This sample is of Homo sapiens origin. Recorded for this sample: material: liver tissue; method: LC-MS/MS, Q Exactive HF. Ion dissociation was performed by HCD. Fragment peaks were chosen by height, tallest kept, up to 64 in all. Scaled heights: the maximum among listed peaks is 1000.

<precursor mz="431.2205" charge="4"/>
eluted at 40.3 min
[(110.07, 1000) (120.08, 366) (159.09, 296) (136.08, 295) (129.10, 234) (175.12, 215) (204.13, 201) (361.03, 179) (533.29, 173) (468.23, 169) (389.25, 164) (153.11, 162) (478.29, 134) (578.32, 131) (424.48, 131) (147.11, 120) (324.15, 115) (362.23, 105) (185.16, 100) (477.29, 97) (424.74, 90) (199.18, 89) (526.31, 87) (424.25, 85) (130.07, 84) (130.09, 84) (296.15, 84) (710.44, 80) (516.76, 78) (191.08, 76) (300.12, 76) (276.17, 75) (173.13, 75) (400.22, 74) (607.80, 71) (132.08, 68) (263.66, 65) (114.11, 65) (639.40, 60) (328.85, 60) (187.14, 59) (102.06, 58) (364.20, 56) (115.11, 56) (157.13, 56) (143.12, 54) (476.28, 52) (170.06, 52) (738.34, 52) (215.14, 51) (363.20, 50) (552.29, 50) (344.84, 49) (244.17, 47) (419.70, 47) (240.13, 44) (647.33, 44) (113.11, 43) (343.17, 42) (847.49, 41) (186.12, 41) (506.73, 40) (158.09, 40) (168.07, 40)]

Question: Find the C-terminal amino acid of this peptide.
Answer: Arginine, symbol R.

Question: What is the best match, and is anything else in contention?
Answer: HWALDDHHALHLTR (prob. 0.99)

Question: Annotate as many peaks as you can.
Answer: immonium H 110.07, immonium W 159.09, y1 175.12, y3 389.25, b2 324.15, y4 526.31, y7(2+) 424.25, a2 296.15, y6 710.44, y2 276.17, y10(2+) 607.80, y4(2+) 263.66, y5 639.40, y8(3+) 328.85, y7 847.49, y3-H2O(2+) 186.12, b8(2+) 506.73, y1-NH3 158.09

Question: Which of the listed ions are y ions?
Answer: y1, y2, y3, y4, y5, y6, y7, y8 and y10.